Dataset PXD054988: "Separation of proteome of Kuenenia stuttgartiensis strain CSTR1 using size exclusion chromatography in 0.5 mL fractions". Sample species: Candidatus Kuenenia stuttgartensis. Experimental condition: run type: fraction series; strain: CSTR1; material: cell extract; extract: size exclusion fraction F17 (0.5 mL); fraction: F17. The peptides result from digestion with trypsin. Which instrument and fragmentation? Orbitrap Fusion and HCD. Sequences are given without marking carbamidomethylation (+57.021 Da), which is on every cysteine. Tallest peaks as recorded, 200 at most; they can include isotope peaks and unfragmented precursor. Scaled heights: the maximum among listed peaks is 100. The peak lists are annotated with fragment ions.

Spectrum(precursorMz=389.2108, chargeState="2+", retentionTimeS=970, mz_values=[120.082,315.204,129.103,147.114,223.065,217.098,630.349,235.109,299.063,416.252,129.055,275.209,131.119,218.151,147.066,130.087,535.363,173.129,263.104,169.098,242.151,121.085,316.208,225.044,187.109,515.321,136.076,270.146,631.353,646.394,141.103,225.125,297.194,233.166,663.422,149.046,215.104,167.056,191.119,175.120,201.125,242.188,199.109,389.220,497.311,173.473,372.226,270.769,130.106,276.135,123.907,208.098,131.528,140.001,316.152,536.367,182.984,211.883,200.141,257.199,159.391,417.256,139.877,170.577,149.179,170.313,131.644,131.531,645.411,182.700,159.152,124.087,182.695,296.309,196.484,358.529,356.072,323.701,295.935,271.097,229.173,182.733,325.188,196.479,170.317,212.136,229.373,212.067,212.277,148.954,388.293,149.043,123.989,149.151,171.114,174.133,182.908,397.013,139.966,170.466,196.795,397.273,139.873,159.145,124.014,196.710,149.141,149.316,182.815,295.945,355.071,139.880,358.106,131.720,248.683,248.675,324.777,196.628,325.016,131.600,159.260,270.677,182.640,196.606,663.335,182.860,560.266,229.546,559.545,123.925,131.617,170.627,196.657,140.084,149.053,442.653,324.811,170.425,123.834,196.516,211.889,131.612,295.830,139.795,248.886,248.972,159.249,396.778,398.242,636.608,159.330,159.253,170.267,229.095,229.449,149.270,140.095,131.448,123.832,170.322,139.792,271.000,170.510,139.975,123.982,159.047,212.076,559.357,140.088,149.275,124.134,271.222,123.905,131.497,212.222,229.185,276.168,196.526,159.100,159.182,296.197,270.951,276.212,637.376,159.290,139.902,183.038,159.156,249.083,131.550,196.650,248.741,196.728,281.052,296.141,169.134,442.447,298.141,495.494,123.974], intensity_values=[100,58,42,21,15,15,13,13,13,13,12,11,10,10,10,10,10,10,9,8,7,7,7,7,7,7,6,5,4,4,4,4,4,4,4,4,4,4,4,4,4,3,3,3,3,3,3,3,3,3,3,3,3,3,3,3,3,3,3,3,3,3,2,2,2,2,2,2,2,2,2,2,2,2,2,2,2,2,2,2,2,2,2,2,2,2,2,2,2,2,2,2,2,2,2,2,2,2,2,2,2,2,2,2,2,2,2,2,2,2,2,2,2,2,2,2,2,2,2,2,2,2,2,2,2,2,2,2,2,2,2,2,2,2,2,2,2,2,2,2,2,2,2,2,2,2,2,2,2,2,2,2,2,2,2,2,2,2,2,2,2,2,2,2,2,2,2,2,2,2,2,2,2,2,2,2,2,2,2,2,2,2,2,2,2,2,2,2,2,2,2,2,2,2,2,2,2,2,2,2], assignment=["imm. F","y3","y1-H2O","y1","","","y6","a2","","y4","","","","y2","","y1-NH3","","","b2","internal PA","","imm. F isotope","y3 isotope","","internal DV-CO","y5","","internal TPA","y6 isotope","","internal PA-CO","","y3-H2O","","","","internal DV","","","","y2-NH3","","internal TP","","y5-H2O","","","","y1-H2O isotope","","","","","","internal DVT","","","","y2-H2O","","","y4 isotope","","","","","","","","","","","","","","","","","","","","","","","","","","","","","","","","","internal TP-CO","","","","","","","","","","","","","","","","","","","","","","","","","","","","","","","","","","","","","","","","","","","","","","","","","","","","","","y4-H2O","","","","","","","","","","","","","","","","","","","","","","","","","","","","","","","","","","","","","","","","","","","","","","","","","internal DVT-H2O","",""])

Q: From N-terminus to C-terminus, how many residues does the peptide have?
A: Length: 7 residues.

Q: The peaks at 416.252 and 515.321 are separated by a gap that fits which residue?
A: A residue mass of 99.068, that of valine (V), matches the observed gap of 99.069.

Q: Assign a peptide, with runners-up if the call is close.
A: FDVTPAK
P(correct): 0.99
Other possibilities: nothing close

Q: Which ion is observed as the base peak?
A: The m/z 120.082 peak is imm. F, meaning the immonium ion of phenylalanine.

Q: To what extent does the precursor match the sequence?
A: The theoretical value, m/z 389.2107, yields a relative error of +0.2 ppm.

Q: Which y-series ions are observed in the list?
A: y1, y2, y3, y4, y5 and y6.